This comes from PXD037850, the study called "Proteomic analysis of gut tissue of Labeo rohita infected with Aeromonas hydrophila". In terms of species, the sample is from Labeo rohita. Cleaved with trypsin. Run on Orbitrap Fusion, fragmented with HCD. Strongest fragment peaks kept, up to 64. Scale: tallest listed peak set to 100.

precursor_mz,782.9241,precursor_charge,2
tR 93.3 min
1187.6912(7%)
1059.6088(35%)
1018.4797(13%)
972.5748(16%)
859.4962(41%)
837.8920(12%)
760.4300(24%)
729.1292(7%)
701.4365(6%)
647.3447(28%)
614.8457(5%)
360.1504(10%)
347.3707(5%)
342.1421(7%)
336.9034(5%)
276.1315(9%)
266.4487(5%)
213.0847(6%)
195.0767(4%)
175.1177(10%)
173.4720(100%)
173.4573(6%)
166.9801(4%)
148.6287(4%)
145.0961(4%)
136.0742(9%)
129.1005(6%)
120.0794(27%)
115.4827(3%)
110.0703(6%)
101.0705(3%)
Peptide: ETFQSIVLPVFER - very strong, 99%
PTMs: none; Monoisotopic mass: 1563.8297 Da; Mass error: +2.5 ppm; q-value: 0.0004; Protein match: Enhancer of mRNA-decapping protein 4 (ROHU_026349, A0A498MLW3); Neutral mass: 1563.834 Da
Annotation:
101.0705 → Imm-Q
120.0794 → Imm-F
175.1177 → y1
213.0847 → b2-H2O
276.1315 → internal-FQ
360.1504 → b3-H2O
647.3447 → y5
760.4300 → y6
859.4962 → y7
972.5748 → y8
1059.6088 → y9